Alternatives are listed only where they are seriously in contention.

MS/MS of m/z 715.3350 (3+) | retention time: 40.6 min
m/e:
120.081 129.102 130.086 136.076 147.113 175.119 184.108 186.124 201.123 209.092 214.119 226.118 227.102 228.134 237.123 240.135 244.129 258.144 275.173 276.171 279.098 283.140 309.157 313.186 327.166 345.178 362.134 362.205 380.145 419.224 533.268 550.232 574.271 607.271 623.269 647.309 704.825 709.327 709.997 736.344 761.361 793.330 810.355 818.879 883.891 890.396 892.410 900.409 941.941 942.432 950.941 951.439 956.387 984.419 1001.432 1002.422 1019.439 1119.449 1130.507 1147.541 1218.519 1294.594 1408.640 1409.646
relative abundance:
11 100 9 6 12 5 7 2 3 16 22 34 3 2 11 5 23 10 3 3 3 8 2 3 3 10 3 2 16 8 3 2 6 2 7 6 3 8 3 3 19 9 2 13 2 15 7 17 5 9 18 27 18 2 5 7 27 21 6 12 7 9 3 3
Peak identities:
  120.08 immonium F
  129.10 y1-H2O
  130.09 y1-NH3
  136.08 immonium Y
  147.11 y1
  226.12 b2-H2O
  227.10 b2-NH3
  228.13 internal-LN
  244.13 b2
  258.14 y2-NH3
  275.17 y2
  276.17 internal-FK
  279.10 internal-YD
  327.17 b3-H2O
  345.18 b3
  362.13 internal-TYD-H2O
  362.21 y3
  380.15 internal-TYD
  419.22 y4
  533.27 y5
  574.27 y10++
  623.27 b5
  647.31 y6
  704.83 y12++
  709.33 precursor-H2O+++
  736.34 b6
  761.36 y7
  810.36 y14-NH3++
  818.88 y14++
  890.40 y8
  900.41 y15++
  941.94 y16-H2O++
  942.43 y16-NH3++
  950.94 y16++
  951.44 y16++ isotope
  1001.43 y9-H2O
  1002.42 y9-NH3
  1019.44 y9
  1130.51 y10-NH3
  1147.54 y10
  1294.59 y11
  1408.64 y12
  1409.65 y12 isotope
Peptide: DKTYDLNFKEENNNGSQK
Est. probability: 99%
Modified residues: none
Theoretical neutral mass: 2142.9818 Da
Precursor mass error: +0.6 ppm
Explained intensity: 76%
Bonds covered: 16 of 17
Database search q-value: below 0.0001
Observed mass: 2142.983 Da
Order not fixed by the main ion series: D1-K2
Likely also present: VNVYYNEASC[+57.0215]GR [z=2] - y1 175.12, b2 214.12, b3 313.19, y7 793.33, y8 956.39, y9 1119.45, y10 1218.52

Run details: The sample material stems from Solanum lycopersicum. Experimental condition: strain: Micro-Tom; material: stamens from 10 mm floral buds. The digestion used trypsin. Spectra from Q Exactive.